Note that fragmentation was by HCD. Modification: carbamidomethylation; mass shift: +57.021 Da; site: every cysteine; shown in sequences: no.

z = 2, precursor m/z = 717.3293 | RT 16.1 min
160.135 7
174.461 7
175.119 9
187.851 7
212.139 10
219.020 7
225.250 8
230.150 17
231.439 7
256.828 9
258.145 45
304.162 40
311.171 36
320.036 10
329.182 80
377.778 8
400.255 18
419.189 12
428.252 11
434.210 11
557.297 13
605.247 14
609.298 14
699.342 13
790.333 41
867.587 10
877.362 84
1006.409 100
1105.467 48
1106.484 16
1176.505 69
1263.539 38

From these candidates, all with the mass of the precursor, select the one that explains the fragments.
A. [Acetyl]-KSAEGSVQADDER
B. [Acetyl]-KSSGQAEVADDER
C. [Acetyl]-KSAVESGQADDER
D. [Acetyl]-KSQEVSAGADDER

Option C.

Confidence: high, 99%
Marked peaks: 175.119: y(1) | 230.150: a(2) | 258.145: b(2) | 304.162: y(2) | 311.171: b(3)-H2O | 329.182: b(3) | 400.255: a(4) | 419.189: y(3) | 428.252: b(4) | 557.297: b(5) | 605.247: y(5) | 790.333: y(7) | 877.362: y(8) | 1006.409: y(9) | 1105.467: y(10) | 1176.505: y(11) | 1263.539: y(12)